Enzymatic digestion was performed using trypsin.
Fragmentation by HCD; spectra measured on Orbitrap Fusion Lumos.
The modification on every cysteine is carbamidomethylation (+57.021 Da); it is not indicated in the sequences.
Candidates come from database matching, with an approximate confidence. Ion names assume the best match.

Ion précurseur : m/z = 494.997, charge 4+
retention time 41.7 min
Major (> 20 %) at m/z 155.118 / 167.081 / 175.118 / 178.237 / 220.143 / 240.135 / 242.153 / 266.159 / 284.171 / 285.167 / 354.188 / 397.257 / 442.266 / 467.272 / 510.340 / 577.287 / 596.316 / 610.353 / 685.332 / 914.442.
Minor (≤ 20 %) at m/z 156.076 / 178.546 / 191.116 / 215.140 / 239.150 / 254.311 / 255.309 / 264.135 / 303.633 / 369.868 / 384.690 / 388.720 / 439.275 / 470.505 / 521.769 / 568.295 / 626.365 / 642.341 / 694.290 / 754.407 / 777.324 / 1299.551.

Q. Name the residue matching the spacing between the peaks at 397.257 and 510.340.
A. The observed gap, 113.083, agrees with the residue mass of leucine or isoleucine (L/I), 113.084.

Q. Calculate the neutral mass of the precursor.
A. By the relation M = (m/z − 1.00728) × 4, M is 1975.959 Da.

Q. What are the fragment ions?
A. 284.171 y2 | 397.257 y3 | 510.340 y4 | 754.407 y6 | 914.442 y7 | 521.769 y8++ | 642.341 y10++ | 285.167 b2 | 694.290 b5 | 266.159 y2-H2O | 577.287 y9-NH3++ | 354.188 b3-H3PO4 | 467.272 b4-H3PO4 | 596.316 b5-H3PO4 | 685.332 b11-H3PO4++ | 470.505 p-H3PO4++++

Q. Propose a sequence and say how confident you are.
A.
1. RQS(ph)LELQKCEDILHK, 0.99

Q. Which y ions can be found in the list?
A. y2, y3, y4, y6, y7, y8 and y10.

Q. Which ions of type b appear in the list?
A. b2 and b5.